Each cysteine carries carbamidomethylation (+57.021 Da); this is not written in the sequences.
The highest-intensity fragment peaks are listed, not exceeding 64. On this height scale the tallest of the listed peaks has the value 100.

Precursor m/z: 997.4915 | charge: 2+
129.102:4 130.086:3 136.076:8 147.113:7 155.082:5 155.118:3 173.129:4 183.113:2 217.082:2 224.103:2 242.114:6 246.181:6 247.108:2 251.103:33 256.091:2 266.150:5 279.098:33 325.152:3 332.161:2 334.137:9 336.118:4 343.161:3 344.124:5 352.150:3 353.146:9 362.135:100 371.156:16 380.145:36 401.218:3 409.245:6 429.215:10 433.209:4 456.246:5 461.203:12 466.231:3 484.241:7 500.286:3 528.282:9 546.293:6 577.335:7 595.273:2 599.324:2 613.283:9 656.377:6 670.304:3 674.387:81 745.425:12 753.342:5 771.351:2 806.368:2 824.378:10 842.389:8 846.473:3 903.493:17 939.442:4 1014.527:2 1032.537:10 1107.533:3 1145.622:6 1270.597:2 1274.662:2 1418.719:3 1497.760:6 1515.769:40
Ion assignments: 147.113 [y1] | 246.181 [y2] | 409.245 [y3] | 577.335 [y5] | 674.387 [y6] | 745.425 [y7] | 846.473 [y8] | 903.493 [y9] | 1032.537 [y10] | 1145.622 [y11] | 1274.662 [y12] | 1418.719 [y14] | 1515.769 [y15] | 279.098 [b2] | 380.145 [b3] | 129.102 [y1-H2O] | 130.086 [y1-NH3] | 1014.527 [y10-H2O] | 1497.760 [y15-H2O] | 362.135 [b3-H2O] | 461.203 [b4-H2O] | 251.103 [a2] | 352.150 [a3] | 155.082 [int. PG] | 217.082 [int. SE] | 224.103 [int. PGS-H2O] | 242.114 [int. PGS] | 266.150 [int. APP] | 332.161 [int. PAY] | 371.156 [int. PGSE] | 429.215 [int. PPAY] | 484.241 [int. PGSEL] | 528.282 [int. PPAYV] | 613.283 [int. PGSELE] | 136.076 [Y immonium]
Potential peptides:
1. DYTVPGSELEGTAPPAYVK [very high, 99%]
Modifications: none | Chemical formula: C90H136N20O31 | Monoisotopic mass: 1992.9680 Da | Share of listed intensity explained: 81% | Backbone bonds with an ion: 15 of 18 | Measured neutral mass: 1992.968 Da | Order not fixed by the main ion series: D1-Y2, G6-S7, P15-A16

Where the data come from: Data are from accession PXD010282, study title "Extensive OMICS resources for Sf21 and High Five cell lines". Species listed for the study: Spodoptera frugiperda and Trichoplusia ni. Recorded for this sample: strain: Sf21; material: cells; extract: tryptic peptides, high pH reversed-phase prefractionated; method: MaxQuant Andromeda peak list, HCD FTMS. Proteins were proteolysed with trypsin. Peaks come from MaxQuant's processed lists, in which most multiply charged fragments are given as 1+.